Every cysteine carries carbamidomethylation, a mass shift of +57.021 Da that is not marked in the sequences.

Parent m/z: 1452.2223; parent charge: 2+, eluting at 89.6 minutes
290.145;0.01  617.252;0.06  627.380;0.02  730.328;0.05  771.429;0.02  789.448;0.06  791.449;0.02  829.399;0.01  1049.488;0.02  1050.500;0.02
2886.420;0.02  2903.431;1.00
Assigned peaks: [(290.145, "y2+"), (617.252, "y5+"), (730.328, "y6+"), (771.429, "b7-H2O+"), (789.448, "b7+"), (829.399, "y7+"), (1049.488, "y9+"), (2903.431, "precursor+")]
Suggested sequence: VQTALLYPTYQYVNTVGYVLPDDDR - 0.90
Calculated monoisotopic mass: 2902.4389 Da
Mass error: -3.0 ppm
Bonds covered: 6 of 24
Protein: Matrix metallopeptidase 30 (mmp30, A0A8C9YZN0)
Protein positions: 233-257
Measured neutral mass: 2902.430 Da

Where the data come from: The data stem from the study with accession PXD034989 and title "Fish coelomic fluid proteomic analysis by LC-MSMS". Protease for the digest: trypsin. Spectra were acquired on timsTOF Pro.